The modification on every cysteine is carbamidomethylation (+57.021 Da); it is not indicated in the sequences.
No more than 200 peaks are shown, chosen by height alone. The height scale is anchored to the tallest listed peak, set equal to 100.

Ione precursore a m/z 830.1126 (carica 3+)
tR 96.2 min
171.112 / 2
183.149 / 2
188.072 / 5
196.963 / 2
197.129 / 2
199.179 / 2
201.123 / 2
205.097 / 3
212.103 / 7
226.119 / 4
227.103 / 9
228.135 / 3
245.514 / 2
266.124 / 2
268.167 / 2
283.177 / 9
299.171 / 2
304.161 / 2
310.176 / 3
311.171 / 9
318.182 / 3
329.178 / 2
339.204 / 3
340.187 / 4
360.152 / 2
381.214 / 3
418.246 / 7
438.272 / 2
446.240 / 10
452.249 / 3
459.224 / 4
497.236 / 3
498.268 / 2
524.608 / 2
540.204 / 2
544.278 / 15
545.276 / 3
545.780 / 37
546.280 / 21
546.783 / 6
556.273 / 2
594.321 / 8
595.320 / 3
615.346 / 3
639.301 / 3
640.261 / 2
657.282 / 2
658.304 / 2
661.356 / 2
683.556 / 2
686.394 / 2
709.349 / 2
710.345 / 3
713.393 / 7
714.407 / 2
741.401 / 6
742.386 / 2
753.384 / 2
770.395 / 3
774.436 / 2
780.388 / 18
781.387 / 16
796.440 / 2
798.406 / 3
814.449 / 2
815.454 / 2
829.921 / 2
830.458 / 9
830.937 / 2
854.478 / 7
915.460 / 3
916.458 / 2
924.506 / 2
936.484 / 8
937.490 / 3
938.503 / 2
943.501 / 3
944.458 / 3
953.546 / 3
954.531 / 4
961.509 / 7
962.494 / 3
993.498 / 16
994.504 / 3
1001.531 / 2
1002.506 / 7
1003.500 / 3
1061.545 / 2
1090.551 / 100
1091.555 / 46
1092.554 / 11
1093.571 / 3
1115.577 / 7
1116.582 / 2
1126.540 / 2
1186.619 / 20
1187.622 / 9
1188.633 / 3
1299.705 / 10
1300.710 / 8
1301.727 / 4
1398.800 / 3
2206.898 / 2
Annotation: 310.176 = y2+ +YK; 381.214 = y3+ +A; 452.249 = y4+ +A; 594.321 = y6+ +AA; 709.349 = y7+ +D; 780.388 = y8+ +A; 936.484 = y10+ +GV; 993.498 = y11+ +G; 1090.551 = y12+ +P; 545.780 = y12++; 171.112 = b2+ +GL; 228.135 = b3+ +G; 299.171 = b4+ +A; 446.240 = b5+ +F; 713.393 = b8+ +PAV; 814.449 = b9+ +T; 961.509 = b10+ +F; 1115.577 = b12+ +PG; 1186.619 = b13+ +A; 1299.705 = b14+ +L; 796.440 = b9-H2O+; 943.501 = b10-H2O+; 418.246 = a5+; 197.129 = int VP; 201.123 = int VT; 212.103 = int PGG; 226.119 = int PGA; 268.167 = int PAV; 311.171 = int VPGG; 339.204 = int PGAL; 438.272 = int PGALV; 497.236 = int PGGVAD; 546.280 = y12++ 13C; 546.783 = y12++ 13C2; 595.320 = y6+ 13C; 781.387 = y8+ 13C; 937.490 = y10+ 13C; 994.504 = y11+ 13C; 1091.555 = y12+ 13C; 1092.554 = y12+ 13C2; 1116.582 = b12+ 13C; 1187.622 = b13+ 13C; 1188.633 = b13+ 13C2; 1300.710 = b14+ 13C
Best hit: GLGAFPAVTFPGALVPGGVADAAAAYK
Conf.: almost certain
Modifications: none; Chemical formula: C117H178N28O32; Precursor error: -0.1 ppm; Protein match: Elastin (ELN, P15502); Taxon: Homo sapiens; Order not shown by the fragments: G1-L2, P6-V8, P11-G12, G18-V19, Y26-K27

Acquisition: The biological material was derived from Homo sapiens. Experimental condition: material: lung tissue; clinical group: adjacent non-malignant lung tissue; method: nanoLC-MS/MS, Q Exactive Plus, data-dependent, label-free. For these spectra the fragmentation method was HCD.